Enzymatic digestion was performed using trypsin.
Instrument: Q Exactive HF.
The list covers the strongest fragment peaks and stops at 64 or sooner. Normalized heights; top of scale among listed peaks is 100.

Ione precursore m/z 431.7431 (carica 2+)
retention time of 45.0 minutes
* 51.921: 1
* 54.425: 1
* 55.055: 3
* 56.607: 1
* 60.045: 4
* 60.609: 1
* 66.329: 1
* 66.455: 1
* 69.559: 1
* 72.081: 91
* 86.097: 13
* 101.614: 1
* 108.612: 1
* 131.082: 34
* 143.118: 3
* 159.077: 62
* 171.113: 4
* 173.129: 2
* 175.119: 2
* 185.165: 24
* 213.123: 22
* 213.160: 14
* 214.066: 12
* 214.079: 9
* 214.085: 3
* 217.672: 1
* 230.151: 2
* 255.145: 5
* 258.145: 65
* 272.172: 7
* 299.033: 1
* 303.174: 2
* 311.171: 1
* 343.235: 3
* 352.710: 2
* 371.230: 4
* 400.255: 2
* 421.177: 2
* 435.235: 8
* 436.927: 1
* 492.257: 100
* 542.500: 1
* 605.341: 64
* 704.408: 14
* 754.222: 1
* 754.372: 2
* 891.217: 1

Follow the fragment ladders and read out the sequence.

The precursor at m/z 431.7431, charge 2+, has a neutral mass of 861.472 Da.

y series, read from the C-terminus, starting from water plus a proton (19.018):
y1 175.119: +156.101 = R
y2 272.172: +97.053 = P
y3 435.235: +163.063 = Y
y4 492.257: +57.022 = G
y5 605.341: +113.084 = L/I
y6 704.408: +99.067 = V
Between the last y ion and the whole peptide (MH+): 158.07 = a mass that would fit A + S, or G + T

b ions: N-terminus first, starting mass one proton (1.007):
b2 159.077: +158.070 = a mass that would fit A + S, or G + T
b3 258.145: +99.068 = V
b4 371.230: +113.085 = L/I

From these steps alone: [158.070 Da]VLGYPR. Read L as L or I.

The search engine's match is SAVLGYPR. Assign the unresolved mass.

158.070 = SA (calculated 158.069)
Calculated mass 861.471 Da; observed 861.472 Da.

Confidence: confident
Labelled peaks:
mz,ion
60.045,a1
72.081,immonium V
86.097,immonium L/I
131.082,a2
143.118,internal AV-CO
159.077,b2
171.113,internal AV
175.119,y1
185.165,internal VL-CO
213.160,internal VL
230.151,a3
255.145,y2-NH3
258.145,b3
272.172,y2
303.174,y5^2
343.235,a4
352.710,y6^2
371.230,b4
435.235,y3
492.257,y4
605.341,y5
704.408,y6